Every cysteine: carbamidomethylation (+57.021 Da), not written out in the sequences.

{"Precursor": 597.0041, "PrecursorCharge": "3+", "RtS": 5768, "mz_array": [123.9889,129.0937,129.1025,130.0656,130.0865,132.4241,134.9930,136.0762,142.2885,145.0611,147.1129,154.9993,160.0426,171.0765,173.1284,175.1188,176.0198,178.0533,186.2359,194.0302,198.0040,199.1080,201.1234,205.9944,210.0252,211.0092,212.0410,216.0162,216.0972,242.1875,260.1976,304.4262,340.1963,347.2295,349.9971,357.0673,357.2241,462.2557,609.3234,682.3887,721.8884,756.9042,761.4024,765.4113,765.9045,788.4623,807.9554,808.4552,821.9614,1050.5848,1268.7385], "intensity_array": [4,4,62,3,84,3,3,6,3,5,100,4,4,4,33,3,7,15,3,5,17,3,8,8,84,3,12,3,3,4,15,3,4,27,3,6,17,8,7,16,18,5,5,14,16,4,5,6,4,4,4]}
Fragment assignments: 147.1129 y1, 260.1976 y2, 347.2295 y3, 462.2557 y4, 609.3234 y5, 201.1234 b2, 357.2241 b3, 682.3887 b6, 721.8884 b12(2+), 765.4113 b13(2+), 129.1025 y1-18, 130.0865 y1-17, 242.1875 y2-18, 340.1963 b3-17, 173.1284 a2
Possible sequences:
1. SLRPLDRQTIFN(+0.98)SIK (0.99)
Molecular formula: C79H133N23O24 | Precursor mass error: +0.6 ppm | Share of listed intensity explained: 60% | Cleavages seen: 8 of 14 | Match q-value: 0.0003 | Protein: Pyruvate dehydrogenase E1 component subunit beta (LtaPh_2518000, A0A640KP99) | Neutral mass: 1787.990 Da

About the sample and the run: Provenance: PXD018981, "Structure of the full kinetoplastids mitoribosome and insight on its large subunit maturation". The study's record names Leishmania tarentolae and Trypanosoma cruzi cruzi. The digest was prepared with trypsin. Spectra from Q Exactive.